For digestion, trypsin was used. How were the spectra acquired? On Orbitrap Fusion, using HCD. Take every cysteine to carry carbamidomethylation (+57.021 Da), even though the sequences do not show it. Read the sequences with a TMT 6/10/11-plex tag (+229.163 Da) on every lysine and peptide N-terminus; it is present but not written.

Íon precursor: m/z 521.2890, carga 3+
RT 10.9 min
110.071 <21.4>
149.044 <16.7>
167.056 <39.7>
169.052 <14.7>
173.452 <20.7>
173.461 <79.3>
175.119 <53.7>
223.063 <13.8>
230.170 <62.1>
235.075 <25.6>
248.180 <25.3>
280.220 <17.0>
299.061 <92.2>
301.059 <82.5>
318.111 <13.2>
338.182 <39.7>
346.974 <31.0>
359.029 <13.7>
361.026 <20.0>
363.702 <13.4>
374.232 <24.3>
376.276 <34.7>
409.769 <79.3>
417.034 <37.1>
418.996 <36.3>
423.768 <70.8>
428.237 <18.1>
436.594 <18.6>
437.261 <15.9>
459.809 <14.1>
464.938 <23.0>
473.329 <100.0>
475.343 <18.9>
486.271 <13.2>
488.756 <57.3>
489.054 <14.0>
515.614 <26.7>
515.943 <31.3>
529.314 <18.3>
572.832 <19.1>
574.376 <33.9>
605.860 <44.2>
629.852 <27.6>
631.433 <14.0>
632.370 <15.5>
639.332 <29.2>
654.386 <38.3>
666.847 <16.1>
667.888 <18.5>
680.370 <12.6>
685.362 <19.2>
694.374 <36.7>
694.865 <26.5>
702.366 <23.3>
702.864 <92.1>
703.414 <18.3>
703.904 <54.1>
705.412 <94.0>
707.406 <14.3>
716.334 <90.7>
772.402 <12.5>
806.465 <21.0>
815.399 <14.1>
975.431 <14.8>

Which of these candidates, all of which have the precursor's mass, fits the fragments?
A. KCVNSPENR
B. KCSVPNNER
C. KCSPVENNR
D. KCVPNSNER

Option D: KCVPNSNER. Matched b and y ions by option: 8 for A, 7 for B, 5 for C and 10 for D.

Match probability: 99%
Labelled peaks:
y1 +R	175.12
y6	716.33
y7 +V	815.40
y8 +C	975.43
b2^2 +KC	374.23
b3^2 +V	423.77
b5^2 +PN	529.31
b6^2 +S	572.83
b7^2 +N	629.85
b8^2 +E	694.37
b8-H2O^2	685.36
precursor-NH3^3	515.61
whole tag	230.17